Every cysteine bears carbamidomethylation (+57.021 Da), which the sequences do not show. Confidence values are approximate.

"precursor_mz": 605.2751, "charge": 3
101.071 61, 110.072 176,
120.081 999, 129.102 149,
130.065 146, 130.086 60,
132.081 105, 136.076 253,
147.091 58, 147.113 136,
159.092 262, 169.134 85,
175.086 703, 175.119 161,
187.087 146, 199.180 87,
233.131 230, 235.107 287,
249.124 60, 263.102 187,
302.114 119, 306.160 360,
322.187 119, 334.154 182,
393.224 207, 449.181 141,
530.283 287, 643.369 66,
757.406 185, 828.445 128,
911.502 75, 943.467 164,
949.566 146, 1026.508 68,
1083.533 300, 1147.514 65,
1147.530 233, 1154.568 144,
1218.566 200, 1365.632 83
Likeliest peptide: FWDFAGM(+15.99)DANLHAFR, 0.99
Elemental formula: C84H112N22O22S | Calculated monoisotopic mass: 1812.8042 Da | Explained intensity: 66% | Cleavages seen: 12 of 14 | Taxon: Danio rerio
Annotated peaks:
Imm-H 110.072
Imm-F 120.081
Imm-W 159.092
y1 175.119
int(DF-28) 235.107
int(DF) 263.102
int(WD) 302.114
a2 306.160
y2 322.187
b2 334.154
y3 393.224
b3 449.181
y4 530.283
y5 643.369
y6 757.406
y7 828.445
y8 943.467
y9-64 1026.508
y10-64 1083.533
y10 1147.530
y11-64 1154.568
y11 1218.566
y12 1365.632

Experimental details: The sample was sourced from Danio rerio. Sample details: material: larval heads. Protease for the digest: trypsin. Mass spectrometer used: Q Exactive. Processing: isotope clusters collapsed and converted to charge 1; other peaks left as measured.